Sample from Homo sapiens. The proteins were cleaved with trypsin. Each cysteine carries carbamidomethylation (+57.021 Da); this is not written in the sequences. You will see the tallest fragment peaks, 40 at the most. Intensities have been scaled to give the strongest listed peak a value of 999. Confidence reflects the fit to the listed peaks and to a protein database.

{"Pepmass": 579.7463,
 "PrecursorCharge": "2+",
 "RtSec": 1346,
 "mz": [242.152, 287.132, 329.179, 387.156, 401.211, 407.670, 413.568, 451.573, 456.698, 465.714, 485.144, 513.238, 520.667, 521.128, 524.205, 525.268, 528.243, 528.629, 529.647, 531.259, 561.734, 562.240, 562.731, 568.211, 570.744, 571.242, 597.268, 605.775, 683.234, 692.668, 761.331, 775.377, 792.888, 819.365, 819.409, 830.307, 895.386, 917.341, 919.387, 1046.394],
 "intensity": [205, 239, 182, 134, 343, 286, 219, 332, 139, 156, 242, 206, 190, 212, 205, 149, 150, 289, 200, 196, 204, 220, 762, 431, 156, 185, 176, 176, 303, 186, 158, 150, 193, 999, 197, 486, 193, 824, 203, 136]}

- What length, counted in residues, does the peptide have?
  The peptide has 9 residues.

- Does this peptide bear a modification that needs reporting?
  Yes, list phosphorylation on S6.

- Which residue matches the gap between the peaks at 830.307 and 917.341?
  The gap amounts to 87.034; the matching residue is serine (S) at residue mass 87.032.

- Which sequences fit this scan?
  LQSFDS(ph)PER
Reliability: confident

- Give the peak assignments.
  b2+ (242.152), y2-NH3+ (287.132), b3+ (329.179), y3+ (401.211), y4+ (568.211), p-H2O++ (570.744), p-NH3++ (571.242), y5+ (683.234), y7-H3PO4+ (819.365), y6+ (830.307), y7+ (917.341)

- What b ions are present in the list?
  b2 and b3.

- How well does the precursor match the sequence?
  m/z (calc) = 579.7450; error = +2.3 ppm.

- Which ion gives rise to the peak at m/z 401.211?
  The annotation at m/z 401.211 is y3+, which stands for the last 3 residues (PER), charge 1+.

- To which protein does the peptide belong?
  RNA-binding protein 6 (RBM6, P78332), residues 1020 to 1028.